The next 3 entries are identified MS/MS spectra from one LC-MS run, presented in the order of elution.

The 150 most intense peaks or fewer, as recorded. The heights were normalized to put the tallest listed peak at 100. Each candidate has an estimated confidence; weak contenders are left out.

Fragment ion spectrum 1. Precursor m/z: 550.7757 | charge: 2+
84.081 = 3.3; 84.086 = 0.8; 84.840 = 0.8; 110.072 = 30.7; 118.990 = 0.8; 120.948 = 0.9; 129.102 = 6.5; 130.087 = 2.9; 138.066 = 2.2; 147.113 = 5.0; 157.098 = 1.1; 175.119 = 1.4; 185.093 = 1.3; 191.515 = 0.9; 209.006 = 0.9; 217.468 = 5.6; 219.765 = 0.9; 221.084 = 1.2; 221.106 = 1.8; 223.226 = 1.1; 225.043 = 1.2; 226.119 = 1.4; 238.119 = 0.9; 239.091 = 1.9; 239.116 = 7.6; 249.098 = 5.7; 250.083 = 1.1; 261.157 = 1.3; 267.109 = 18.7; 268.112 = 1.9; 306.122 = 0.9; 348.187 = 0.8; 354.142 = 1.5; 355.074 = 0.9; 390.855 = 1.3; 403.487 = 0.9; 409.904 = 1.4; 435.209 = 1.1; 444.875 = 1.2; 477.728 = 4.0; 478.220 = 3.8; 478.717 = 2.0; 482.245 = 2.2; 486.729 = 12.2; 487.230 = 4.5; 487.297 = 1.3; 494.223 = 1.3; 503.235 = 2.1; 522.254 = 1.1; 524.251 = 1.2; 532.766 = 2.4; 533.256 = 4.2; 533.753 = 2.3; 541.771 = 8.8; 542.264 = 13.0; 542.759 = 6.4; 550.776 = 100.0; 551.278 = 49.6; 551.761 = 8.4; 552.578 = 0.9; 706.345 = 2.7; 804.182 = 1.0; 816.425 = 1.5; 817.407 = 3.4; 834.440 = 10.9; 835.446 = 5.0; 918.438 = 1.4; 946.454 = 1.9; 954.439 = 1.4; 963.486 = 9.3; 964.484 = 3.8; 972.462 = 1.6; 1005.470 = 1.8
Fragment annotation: 147.113: y1 | 261.157: y2 | 348.187: y3 | 834.440: y8 | 963.486: y9 | 482.245: y9 2+ | 267.109: b2 | 354.142: b3 | 954.439: b9 | 477.728: b9 2+ | 129.102: y1-H2O | 130.087: y1-NH3 | 816.425: y8-H2O | 817.407: y8-NH3 | 946.454: y9-NH3 | 249.098: b2-H2O | 239.116: a2 | 541.771: precursor-H2O 2+ | 542.264: precursor-NH3 2+ | 550.776: precursor 2+ | 84.081: immonium K-NH3 | 110.072: immonium H | 268.112: b2 13C | 551.278: precursor 2+ 13C | 835.446: y8 13C | 964.484: y9 13C
Rank 1: HESVRGSSNK
Estimated confidence: 99%
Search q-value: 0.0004 | Protein's organism: Mus musculus

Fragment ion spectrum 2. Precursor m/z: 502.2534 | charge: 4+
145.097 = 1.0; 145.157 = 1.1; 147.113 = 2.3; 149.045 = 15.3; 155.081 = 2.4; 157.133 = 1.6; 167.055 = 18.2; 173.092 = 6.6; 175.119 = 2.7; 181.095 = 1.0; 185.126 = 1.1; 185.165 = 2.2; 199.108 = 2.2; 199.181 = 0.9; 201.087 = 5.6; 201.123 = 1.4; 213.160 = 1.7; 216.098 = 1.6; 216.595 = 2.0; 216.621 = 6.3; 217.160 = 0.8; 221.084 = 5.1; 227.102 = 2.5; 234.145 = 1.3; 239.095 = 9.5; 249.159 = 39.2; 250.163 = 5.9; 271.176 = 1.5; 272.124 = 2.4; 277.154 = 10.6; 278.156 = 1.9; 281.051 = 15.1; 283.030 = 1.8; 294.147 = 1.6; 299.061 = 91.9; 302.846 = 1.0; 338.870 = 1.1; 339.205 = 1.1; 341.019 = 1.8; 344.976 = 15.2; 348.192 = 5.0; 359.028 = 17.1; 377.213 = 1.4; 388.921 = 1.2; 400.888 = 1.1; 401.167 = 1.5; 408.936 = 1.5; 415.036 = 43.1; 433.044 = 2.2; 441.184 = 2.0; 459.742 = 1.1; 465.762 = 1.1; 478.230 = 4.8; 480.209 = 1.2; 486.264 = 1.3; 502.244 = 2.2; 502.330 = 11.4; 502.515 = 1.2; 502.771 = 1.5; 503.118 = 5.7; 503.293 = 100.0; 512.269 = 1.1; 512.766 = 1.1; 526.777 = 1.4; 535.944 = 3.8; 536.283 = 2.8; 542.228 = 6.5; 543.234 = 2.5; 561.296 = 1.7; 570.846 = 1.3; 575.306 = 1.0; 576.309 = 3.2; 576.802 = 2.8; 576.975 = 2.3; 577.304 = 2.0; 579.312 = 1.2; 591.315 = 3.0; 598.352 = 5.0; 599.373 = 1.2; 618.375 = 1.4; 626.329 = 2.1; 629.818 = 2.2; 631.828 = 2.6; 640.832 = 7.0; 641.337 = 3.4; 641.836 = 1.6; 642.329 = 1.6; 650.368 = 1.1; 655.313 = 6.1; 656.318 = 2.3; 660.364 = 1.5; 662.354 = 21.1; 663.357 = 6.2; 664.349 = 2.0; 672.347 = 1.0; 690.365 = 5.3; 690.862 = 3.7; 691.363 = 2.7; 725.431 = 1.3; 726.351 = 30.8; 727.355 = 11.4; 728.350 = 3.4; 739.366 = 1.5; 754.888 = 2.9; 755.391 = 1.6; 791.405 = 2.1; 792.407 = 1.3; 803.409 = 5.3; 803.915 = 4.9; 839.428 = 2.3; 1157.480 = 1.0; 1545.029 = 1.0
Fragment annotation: 147.113: y1 | 234.145: y2 | 526.777: y8 2+ | 576.309: y9 2+ | 640.832: y10 2+ | 690.365: y11 2+ | 754.888: y12 2+ | 803.409: y13 2+ | 535.944: y13 3+ | 201.087: b2 | 272.124: b3 | 401.167: b4 | 631.828: y10-H2O 2+ | 480.209: b5-H2O | 173.092: a2 | 536.283: y13 3+ 13C | 641.337: y10 2+ 13C | 641.836: y10 2+ 13C2 | 690.862: y11 2+ 13C | 691.363: y11 2+ 13C2 | 755.391: y12 2+ 13C | 803.915: y13 2+ 13C
Rank 1: AEAEPEVEVEVYRRDSK
Estimated confidence: 90%
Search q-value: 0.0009
Likely also present: YIAITM(+15.99)M(+15.99)K, charge 2, m/z 501.75; its peaks: 277.154: b2 | 294.147: y2 | 348.192: b3 | 441.184: y3 | 542.228: y4 | 655.313: y5 | 726.351: y6

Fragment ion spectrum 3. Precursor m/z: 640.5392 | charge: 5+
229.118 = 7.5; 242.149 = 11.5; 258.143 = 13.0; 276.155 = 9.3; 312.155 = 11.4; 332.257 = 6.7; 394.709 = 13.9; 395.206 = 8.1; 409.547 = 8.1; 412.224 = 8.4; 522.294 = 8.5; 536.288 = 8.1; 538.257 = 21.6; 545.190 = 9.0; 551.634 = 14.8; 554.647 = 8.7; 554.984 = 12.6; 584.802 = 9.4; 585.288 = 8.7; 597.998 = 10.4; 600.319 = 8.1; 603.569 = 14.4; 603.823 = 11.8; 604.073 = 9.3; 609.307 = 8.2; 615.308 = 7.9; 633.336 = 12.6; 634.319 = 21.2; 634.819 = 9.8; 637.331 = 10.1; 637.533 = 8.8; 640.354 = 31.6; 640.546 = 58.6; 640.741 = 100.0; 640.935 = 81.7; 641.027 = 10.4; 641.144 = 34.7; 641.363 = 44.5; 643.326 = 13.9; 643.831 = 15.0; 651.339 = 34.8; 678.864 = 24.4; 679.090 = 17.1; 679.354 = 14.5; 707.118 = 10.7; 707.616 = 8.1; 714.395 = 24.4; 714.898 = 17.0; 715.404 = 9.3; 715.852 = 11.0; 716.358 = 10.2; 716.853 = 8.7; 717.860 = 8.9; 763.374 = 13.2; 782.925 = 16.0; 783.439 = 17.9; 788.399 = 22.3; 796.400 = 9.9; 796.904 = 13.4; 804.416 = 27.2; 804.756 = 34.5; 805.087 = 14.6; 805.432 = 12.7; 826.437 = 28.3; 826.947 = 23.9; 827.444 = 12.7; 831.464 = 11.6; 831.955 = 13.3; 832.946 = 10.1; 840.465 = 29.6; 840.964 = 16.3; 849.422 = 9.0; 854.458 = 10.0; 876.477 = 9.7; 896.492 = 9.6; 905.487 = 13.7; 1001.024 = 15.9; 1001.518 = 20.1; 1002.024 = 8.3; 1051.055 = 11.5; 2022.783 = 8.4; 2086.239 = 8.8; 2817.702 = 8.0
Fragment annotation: 276.155: y2 | 714.395: y12 2+ | 782.925: y13 2+ | 522.294: y13 3+ | 826.437: y14 2+ | 1001.024: y17 2+ | 804.416: y21 3+ | 538.257: b5 | 651.339: b6 | 788.399: b7 | 394.709: b7 2+ | 643.326: b12 2+ | 258.143: y2-H2O | 633.336: b6-H2O | 634.319: b12-H2O 2+ | 715.852: b13-H2O 2+ | 312.155: int(PDV) | 634.819: b12-H2O 2+ 13C | 643.831: b12 2+ 13C | 714.898: y12 2+ 13C | 715.404: y12 2+ 13C2 | 716.358: b13-H2O 2+ 13C | 804.756: y21 3+ 13C | 805.087: y21 3+ 13C2 | 1001.518: y17 2+ 13C | 1002.024: y17 2+ 13C2
Rank 1: HGITELHPDVVSYVSHATQQRLQNLVEK
Estimated confidence: 90%
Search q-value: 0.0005 | Protein's organism: Mus musculus

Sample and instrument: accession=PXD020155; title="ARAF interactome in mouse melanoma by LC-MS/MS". Sample: Mus musculus. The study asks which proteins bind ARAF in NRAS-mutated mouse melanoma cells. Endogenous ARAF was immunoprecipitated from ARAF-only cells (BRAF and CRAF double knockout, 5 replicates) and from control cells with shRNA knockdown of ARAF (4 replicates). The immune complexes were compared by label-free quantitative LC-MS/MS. The sample: strain: NRAS-mutated mouse melanoma cells; material: cultured melanoma cells; medium: HAM F-12 with 10% fetal bovine serum; extract: anti-ARAF immunoprecipitation, on-bead tryptic digest. enzyme=trypsin. Run on Q Exactive HF-X, fragmented with HCD.